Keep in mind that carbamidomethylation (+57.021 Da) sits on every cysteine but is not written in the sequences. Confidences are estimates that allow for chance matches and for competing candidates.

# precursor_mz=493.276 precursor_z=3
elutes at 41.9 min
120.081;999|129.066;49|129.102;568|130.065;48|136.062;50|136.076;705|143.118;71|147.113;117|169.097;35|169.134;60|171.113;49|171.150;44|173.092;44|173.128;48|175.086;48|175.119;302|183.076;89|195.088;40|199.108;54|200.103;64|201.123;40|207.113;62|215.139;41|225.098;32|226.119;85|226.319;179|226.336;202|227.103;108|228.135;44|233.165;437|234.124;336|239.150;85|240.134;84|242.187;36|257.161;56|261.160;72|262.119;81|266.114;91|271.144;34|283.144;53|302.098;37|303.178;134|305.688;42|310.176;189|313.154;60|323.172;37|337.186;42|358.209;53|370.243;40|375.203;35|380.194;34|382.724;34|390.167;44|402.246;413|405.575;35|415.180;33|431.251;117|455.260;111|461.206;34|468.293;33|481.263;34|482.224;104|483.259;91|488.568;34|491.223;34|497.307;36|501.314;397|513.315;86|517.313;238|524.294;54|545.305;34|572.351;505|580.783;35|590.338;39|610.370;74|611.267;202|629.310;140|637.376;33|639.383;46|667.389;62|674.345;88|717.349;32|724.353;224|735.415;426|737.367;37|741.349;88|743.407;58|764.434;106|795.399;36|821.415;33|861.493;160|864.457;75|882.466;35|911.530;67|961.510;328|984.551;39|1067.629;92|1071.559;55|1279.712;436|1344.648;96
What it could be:
- FIKQPEYAVVQR [99%]
Modified residues: none | Chemical formula: C69H108N18O18 | Matched intensity: 49% | Cleavages seen: 9 of 11 | Measured neutral mass: 1476.806 Da | Stretches of unproven order: F1-I2, K3-Q4
Interpreted peaks:
120.081 imm. F
136.076 imm. Y
143.118 int(AV-CO)
171.113 int(AV)
175.119 y1
199.108 int(PE-CO)
226.119 int(QP)
227.103 int(PE)
228.135 int(VQ)
233.165 a2
242.187 int(IK)
257.161 int(KQ)
261.160 b2
303.178 y2
370.243 int(IKQ)
390.167 int(PEY)
402.246 y3
461.206 int(PEYA)
481.263 y8 2+
483.259 int(KQPE)
501.314 y4
517.313 b4
572.351 y5
735.415 y6
743.407 b6
864.457 y7
961.510 y8
1071.559 y9-H2O
Probable co-eluting peptide: NFIEGDYK, charge 2, m/z 493.23; its peaks: y1 147.113, b2 262.119, y2 310.176, b3 375.203, y4 482.224, y5 611.267, y6 724.353

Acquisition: Biological source: Rattus norvegicus. Sample conditions: strain: Brown Norway; material: visual cortex; treatment: orchiectomy. Protease for the digest: trypsin. Instrument of acquisition: Orbitrap Exploris 480.